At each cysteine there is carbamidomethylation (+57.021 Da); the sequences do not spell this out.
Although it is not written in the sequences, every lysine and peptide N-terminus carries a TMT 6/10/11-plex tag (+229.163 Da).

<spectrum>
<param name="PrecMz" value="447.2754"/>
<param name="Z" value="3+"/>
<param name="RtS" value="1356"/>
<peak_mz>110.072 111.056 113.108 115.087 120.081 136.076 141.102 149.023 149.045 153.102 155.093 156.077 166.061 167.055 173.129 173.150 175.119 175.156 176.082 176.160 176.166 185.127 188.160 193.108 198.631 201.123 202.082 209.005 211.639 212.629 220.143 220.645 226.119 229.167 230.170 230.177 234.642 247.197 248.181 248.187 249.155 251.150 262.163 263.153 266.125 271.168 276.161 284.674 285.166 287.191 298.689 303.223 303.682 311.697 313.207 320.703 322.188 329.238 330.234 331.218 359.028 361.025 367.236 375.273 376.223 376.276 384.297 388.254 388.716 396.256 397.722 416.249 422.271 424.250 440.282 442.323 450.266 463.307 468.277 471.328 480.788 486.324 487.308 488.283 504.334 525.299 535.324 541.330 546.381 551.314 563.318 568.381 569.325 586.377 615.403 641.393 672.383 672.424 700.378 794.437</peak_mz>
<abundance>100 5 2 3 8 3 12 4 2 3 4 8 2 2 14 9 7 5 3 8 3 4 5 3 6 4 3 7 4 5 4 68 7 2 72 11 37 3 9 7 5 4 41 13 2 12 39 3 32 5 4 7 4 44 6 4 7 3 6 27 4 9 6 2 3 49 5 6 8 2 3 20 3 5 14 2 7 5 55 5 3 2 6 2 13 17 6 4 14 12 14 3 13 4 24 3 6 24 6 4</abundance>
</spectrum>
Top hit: THTVGS(-h2o)VAK (confidence 0.90)
PTMs: dehydration on S6 | Formula: C54[13C]8H104N14[15N]2O16 | Mass error: +1.4 ppm | Intensity explained: 50% | Cleavages seen: 7 of 8 | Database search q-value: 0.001 | Precursor neutral mass: 1338.804 Da | Order not shown by the fragments: V7-A8
Ion assignments:
imm H	110.072
intact tag	230.170
b2	468.277
y1	376.276
b3-H2O++	276.161
b2++	234.642
b3++	285.166
b1	331.218
y4	615.403
y5	672.424
y3	546.381
int TV-CO	173.129
a2	440.282
b3	569.325
b3-H2O	551.314
b6-H2O++	388.716
int VGS(-h2o)	226.119
a1	303.223
b2-H2O	450.266
a3	541.330
b6	794.437
int TV	201.123
b6++	397.722

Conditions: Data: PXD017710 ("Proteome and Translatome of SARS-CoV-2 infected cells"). This one is from Homo sapiens. The sample: run type: fraction series; material: cells; fraction: 8. Digestion of the proteins employed trypsin. Instrument: Q Exactive HF, HCD.